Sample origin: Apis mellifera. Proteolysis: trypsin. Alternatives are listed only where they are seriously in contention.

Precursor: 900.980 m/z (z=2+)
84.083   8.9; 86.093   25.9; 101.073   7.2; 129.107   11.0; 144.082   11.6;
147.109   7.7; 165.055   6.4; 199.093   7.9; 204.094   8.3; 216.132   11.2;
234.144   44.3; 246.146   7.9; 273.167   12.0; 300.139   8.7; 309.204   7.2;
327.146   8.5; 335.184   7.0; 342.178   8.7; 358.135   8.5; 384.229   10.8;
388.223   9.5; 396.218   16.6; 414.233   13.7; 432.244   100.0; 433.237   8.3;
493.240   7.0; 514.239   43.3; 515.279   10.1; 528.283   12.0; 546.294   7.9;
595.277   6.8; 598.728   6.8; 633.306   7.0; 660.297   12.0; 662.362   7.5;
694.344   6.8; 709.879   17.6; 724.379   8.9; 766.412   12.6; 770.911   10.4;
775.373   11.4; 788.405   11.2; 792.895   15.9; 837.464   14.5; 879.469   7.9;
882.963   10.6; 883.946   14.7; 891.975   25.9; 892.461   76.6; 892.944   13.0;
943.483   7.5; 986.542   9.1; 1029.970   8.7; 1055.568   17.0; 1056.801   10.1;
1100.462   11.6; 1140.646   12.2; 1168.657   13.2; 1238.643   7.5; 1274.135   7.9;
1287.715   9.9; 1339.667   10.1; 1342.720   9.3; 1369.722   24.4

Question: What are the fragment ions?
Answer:
| m/z | ion |
|---|---|
| 84.083 | immonium K-NH3 |
| 147.109 | y1 |
| 216.132 | y2-H2O |
| 234.144 | y2 |
| 335.184 | y3 |
| 358.135 | b3 |
| 414.233 | y4-H2O |
| 432.244 | y4 |
| 514.239 | b4 |
| 528.283 | b9++ |
| 546.294 | y5 |
| 633.306 | y6 |
| 724.379 | b6 |
| 837.464 | b7 |
| 891.975 | precursor-H2O++ |
| 892.461 | precursor-NH3++ |
| 1055.568 | b9 |
| 1140.646 | a10 |
| 1168.657 | b10 |
| 1238.643 | b11-NH3 |
| 1287.715 | y12 |
| 1369.722 | b12 |

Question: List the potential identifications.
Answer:
* NNERPLIFALSNPTSK, firm

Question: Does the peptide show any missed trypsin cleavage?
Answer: None.

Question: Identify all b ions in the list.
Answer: b3, b4, b6, b7, b9, b10 and b12.

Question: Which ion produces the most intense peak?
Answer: Peak at m/z 432.244, assigned y4: the last 4 residues (PTSK), charge 1+.